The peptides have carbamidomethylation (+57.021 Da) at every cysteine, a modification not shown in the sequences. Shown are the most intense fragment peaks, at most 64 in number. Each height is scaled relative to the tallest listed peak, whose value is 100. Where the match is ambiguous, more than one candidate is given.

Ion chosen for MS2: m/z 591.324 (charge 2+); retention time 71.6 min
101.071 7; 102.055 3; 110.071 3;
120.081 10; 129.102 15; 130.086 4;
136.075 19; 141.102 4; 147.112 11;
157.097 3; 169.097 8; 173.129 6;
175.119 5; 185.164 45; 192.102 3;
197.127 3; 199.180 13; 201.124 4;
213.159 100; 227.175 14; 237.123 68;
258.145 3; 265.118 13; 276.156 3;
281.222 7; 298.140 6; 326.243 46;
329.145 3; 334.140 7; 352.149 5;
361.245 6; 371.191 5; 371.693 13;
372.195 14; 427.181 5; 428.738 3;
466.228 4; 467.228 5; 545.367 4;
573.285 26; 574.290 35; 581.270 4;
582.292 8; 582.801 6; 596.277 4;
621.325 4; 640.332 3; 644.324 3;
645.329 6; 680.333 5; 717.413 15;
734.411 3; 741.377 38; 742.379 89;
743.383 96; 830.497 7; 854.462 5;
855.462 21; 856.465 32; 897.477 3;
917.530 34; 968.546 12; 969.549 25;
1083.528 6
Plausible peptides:
  TYSLGDAITIK | confident, 99%
Elemental formula: C53H88N12O18; Monoisotopic mass: 1180.6340 Da; Intensity explained: 21%; Species: Bacteroides intestinalis; Order not fixed by the main ion series: T1-Y2, G5-D6, A7-I8, T9-I10
Fragment annotation:
129.102 → y1-H2O
130.086 → y1-NH3
136.075 → imm Y
147.112 → y1
237.123 → a2
265.118 → b2
334.140 → b3-H2O
352.149 → b3
361.245 → y3
545.367 → y5
717.413 → y7
830.497 → y8
917.530 → y9
Looks chimeric with: VLILPAPAEEK, 2+, precursor 590.35. Ions: b2 213.159, y2 276.156, b3 326.243, y5 573.285, y6 644.324, y7 741.377, y8 854.462

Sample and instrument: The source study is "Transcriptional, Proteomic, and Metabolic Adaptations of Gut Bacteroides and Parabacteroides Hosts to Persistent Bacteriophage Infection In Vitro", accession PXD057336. The peptides result from digestion with trypsin. Run on Orbitrap Exploris 480, fragmented with HCD.